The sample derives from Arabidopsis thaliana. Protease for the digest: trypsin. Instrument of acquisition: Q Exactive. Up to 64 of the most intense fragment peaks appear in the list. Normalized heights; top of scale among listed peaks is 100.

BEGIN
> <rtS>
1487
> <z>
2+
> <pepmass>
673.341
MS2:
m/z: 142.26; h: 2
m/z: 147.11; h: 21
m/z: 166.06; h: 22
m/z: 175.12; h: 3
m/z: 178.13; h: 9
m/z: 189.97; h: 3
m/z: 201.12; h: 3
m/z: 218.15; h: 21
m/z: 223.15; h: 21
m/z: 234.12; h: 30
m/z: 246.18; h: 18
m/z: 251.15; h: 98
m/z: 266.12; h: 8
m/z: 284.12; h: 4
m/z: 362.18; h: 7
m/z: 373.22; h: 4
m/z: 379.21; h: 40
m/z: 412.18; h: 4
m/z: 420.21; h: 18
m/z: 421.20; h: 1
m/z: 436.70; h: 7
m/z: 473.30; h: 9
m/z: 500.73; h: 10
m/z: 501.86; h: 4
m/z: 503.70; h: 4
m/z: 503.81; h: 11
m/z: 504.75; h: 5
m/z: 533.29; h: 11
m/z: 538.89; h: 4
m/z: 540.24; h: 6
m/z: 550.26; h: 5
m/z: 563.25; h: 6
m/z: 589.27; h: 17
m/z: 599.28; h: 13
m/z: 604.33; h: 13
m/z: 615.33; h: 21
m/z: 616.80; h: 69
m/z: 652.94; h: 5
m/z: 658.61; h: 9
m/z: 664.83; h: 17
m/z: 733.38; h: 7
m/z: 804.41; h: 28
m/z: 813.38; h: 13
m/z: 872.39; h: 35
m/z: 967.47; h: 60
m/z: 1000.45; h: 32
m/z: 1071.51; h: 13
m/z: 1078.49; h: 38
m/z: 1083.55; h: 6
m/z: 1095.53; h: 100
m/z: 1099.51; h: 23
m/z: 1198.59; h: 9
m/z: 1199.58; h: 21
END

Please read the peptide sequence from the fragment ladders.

The precursor ion at m/z 673.341 carries charge 2+, so its neutral mass is 1344.667 Da.

Here is the y series, read from the C-terminus and starting from water plus a proton (19.018):
y1 147.11: +128.09 = K
y2 218.15: +71.04 = A
y4 420.21: +202.06 = possibly A + M, or C + V, or D + S (order not shown)
y5 533.29: +113.08 = L/I
y6 604.33: +71.04 = A
y7 733.38: +129.05 = E
y8 804.41: +71.03 = A
y9 967.47: +163.06 = Y
y10 1095.53: +128.06 = Q
From the last y ion to the whole peptide (MH+): 250.14 = possibly H + L/I (order not shown)

Series: b; read from: N-terminus; start: a proton (1.007):
b2 251.15: +250.14 = possibly H + L/I (order not shown)
b3 379.21: +128.06 = Q
b 813.38: +434.17 = a gap, left open
b 1199.58: +386.20 = a gap, left open
MH+ minus water minus the last b ion: 128.08 = K

From these steps alone: <250.14>QYAEAL<202.06>AK. Mass does not tell L from I, so L stands for either.

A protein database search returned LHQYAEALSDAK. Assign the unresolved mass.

250.14: LH, 250.143 by calculation
202.06: SD, 202.059 by calculation
Calculated mass 1344.667 Da; observed 1344.667 Da.

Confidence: very strong, 99%
Assignments: 147.11 y1; 201.12 y2-NH3; 218.15 y2; 223.15 a2; 251.15 b2; 266.12 int(HQ); 362.18 b3-NH3; 379.21 b3; 420.21 y4; 533.29 y5; 604.33 y6; 616.80 y11++; 664.83 precursor-NH3++; 733.38 y7; 804.41 y8; 813.38 b7; 967.47 y9; 1078.49 y10-NH3; 1095.53 y10; 1199.58 b11